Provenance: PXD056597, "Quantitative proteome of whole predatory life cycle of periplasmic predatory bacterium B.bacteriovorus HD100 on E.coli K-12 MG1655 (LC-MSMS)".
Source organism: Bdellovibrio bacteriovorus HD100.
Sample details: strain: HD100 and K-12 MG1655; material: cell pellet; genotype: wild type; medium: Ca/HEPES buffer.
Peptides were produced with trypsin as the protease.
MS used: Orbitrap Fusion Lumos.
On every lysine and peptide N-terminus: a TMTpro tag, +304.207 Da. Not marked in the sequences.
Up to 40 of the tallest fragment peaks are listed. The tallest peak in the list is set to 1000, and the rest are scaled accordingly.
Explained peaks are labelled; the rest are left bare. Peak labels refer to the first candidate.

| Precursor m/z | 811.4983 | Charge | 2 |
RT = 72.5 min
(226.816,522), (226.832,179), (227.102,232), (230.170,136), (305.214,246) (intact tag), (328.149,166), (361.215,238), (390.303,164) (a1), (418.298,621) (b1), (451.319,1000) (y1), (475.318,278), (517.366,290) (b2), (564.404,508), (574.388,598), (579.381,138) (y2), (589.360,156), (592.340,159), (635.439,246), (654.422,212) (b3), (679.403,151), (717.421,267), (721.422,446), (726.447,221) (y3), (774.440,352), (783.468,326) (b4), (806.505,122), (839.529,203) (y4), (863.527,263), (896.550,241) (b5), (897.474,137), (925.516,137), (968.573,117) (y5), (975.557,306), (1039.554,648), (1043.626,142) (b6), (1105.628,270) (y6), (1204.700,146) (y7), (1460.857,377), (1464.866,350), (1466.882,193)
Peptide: LVHELFQK (0.99)
PTMs: only the fixed ones; Elemental formula: C64[13C]14H126N14[15N]4O18; Calculated monoisotopic mass: 1620.9849 Da; Mass error: -1.7 ppm; Share of listed intensity explained: 38%; From protein: dTDP-glucose 4,6-dehydratase (rmlB, Q6MLY4); Order not fixed by the main ion series: none
Likely also present: IGVM[Oxidation]FGNPETTTGGNALK [z=3] - b2 (475.318), y2 (564.404), b3 (574.388), y3 (635.439), b4 (721.422), y5 (806.505), y6 (863.527), b6 (925.516), b7 (1039.554)